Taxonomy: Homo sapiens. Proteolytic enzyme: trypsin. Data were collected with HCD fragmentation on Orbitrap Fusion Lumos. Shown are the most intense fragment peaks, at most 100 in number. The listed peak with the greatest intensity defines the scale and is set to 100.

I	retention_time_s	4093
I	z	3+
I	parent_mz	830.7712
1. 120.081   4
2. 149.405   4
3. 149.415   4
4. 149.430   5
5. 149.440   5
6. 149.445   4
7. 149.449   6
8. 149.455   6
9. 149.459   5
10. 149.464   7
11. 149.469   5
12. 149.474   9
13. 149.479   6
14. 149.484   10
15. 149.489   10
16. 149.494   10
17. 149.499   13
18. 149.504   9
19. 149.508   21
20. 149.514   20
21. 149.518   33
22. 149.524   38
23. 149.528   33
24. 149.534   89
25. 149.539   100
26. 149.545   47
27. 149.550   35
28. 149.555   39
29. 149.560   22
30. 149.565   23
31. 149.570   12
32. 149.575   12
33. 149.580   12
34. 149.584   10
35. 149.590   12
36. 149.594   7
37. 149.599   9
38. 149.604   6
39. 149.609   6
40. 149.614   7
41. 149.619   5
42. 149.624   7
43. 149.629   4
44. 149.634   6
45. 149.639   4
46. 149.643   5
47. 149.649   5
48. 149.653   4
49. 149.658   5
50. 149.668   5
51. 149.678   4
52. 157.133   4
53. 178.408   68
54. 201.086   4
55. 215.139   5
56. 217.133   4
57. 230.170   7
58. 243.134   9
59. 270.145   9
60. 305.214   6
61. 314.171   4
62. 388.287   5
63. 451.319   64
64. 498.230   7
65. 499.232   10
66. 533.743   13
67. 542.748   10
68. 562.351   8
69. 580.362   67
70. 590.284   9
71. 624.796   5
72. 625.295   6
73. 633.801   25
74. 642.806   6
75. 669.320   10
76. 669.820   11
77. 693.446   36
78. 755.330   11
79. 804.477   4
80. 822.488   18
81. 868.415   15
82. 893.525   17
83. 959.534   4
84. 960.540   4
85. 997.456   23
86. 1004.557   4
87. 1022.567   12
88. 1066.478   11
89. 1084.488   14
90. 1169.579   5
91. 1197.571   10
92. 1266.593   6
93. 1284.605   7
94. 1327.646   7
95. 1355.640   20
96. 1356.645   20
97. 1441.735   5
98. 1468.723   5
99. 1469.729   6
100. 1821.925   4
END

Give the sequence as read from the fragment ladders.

The precursor, m/z 830.7712 with charge state 3+, has neutral mass 2489.292 Da.

From a start of water plus a proton (19.018), the y ions read from the C-terminal end:
y1 451.319: +432.301 = K(+304.21)
y2 580.362: +129.043 = E
y3 693.446: +113.084 = L/I
y4 822.488: +129.042 = E
y5 893.525: +71.037 = A
y6 1022.567: +129.042 = E
From the final y ion to the whole peptide (MH+): 1467.73 = residues not identified by this step

b series read N-terminus first; origin at a proton (1.007):
b(n) 498.230: +497.223 = residues not identified by this step
b(n) 755.330: +257.100 = perhaps A + W, or C(+57.02) + P, or E + Q (order unknown)
b(n) 868.415: +113.085 = L/I
b(n) 997.456: +129.041 = E
b(n) 1084.488: +87.032 = S
b(n) 1197.571: +113.083 = L/I
b(n) 1284.605: +87.034 = S
b(n) 1355.640: +71.035 = A
b(n) 1468.723: +113.083 = L/I

From these steps alone: {497.223}{257.100}LESLSALEAELEK(+304.21). Leu and Ile weigh the same, so both are written L.

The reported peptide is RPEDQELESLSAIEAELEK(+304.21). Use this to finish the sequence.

- RPED: calculated 497.223, observed 497.223
- QE: calculated 257.101, observed 257.100
The peptide's calculated mass is 2489.282 Da.

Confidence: 99%
Peak annotations: 305.21: whole tag; 314.17: internal-AIE; 451.32: y1; 498.23: b4; 499.23: b8++; 533.74: b9-H2O++; 542.75: b9++; 562.35: y2-H2O; 580.36: y2; 590.28: b10-H2O++; 633.80: b11-H2O++; 642.81: b11++; 669.32: b12-H2O++; 669.82: b12-H2O++ 13C; 693.45: y3; 755.33: b6; 804.48: y4-H2O; 822.49: y4; 868.42: b7; 893.53: y5; 997.46: b8; 1004.56: y6-H2O; 1022.57: y6; 1066.48: b9-H2O; 1084.49: b9; 1169.58: a10; 1197.57: b10; 1266.59: b11-H2O; 1284.61: b11; 1327.65: a12; 1355.64: b12; 1356.65: b12 13C; 1468.72: b13; 1469.73: b13 13C